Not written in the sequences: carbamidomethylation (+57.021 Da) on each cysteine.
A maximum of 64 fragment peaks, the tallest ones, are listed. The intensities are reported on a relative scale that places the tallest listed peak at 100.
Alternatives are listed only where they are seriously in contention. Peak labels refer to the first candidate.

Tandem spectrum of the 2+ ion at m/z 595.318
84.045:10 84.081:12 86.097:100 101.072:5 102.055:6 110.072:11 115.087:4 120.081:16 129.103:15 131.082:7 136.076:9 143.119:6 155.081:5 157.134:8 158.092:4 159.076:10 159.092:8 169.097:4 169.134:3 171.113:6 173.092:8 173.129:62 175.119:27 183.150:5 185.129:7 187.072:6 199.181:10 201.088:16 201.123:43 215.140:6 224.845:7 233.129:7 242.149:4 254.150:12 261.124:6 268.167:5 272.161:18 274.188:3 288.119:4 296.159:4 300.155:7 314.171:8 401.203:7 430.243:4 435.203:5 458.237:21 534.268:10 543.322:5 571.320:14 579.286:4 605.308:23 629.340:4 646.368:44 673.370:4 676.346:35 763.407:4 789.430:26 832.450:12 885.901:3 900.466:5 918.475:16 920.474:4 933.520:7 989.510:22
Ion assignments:
- 84.05: Imm-E-H2O
- 86.10: Imm-L/I
- 102.06: Imm-E
- 143.12: internal AV-CO
- 157.13: internal LA-CO
- 158.09: y1-NH3+
- 171.11: internal AV
- 173.09: internal AE-CO
- 173.13: a2+
- 175.12: y1+
- 185.13: internal LA
- 201.09: internal AE
- 201.12: b2+
- 242.15: internal AAV
- 254.15: b3-H2O+
- 272.16: b3+
- 296.16: internal LAE-H2O
- 314.17: internal LAE
- 401.20: b4+
- 435.20: y3+
- 534.27: y4+
- 605.31: y5+
- 676.35: y6+
- 789.43: y7+
- 900.47: y8-H2O+
- 918.48: y8+
- 989.51: y9+
Interpretation: SLAELAAVMER [near certain, 99%]
Calculated mass: 1188.6173 Da; Matched intensity: 62%; Backbone bonds with an ion: 8 of 10; Neutral mass: 1188.621 Da; Stretches of unproven order: S1-L2, M9-E10

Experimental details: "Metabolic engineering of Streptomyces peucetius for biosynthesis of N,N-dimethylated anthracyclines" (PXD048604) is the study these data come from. The analysed material came from Streptomyces peucetius subsp. caesius. Digestion enzyme: trypsin. MS2 spectra: HCD, acquired on Q Exactive HF.